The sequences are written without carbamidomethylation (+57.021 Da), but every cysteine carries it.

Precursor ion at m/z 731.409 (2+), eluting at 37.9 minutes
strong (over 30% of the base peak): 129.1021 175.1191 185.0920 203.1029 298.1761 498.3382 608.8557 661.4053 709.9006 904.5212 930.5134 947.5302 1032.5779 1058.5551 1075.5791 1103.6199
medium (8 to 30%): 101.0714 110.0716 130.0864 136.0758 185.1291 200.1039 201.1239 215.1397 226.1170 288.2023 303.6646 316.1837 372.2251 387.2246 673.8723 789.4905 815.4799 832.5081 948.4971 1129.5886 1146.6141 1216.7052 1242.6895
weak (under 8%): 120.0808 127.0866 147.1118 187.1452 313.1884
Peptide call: TTLAQDK[+43.0058]YPIIR
How sure: very likely, 90%
Competing matches: none close
Intensity explained: 67%; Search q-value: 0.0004; Precursor neutral mass: 1460.803 Da
Fragment annotation:
m/z 175.1191: y1
m/z 288.2023: y2
m/z 498.3382: y4
m/z 661.4053: y5
m/z 832.5081: y6
m/z 947.5302: y7
m/z 1075.5791: y8
m/z 1146.6141: y9
m/z 203.1029: b2
m/z 316.1837: b3
m/z 387.2246: b4
m/z 815.4799: y6-NH3
m/z 930.5134: y7-NH3
m/z 1058.5551: y8-NH3
m/z 1129.5886: y9-NH3
m/z 1242.6895: y10-NH3
m/z 185.0920: b2-H2O
m/z 298.1761: b3-H2O
m/z 185.1291: int(LA)
m/z 187.1452: int(TL-CO)
m/z 200.1039: int(AQ)
m/z 215.1397: int(TL)
m/z 313.1884: int(LAQ)
m/z 101.0714: imm(Q)
m/z 136.0758: imm(Y)

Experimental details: Species: Burkholderia sp. H5.7(2011). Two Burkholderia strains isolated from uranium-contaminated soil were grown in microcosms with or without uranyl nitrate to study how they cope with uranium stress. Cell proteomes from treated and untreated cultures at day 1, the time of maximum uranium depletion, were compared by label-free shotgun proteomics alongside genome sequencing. Sample conditions: strain: SRS-46; genome: SAMN08567954; material: cells; treatment: uranyl nitrate; dose: 1000 µM uranium; time: 1 day; medium: 4 M medium with 0.04% yeast extract. Peptides were generated by digestion with trypsin. The instrument was Q Exactive.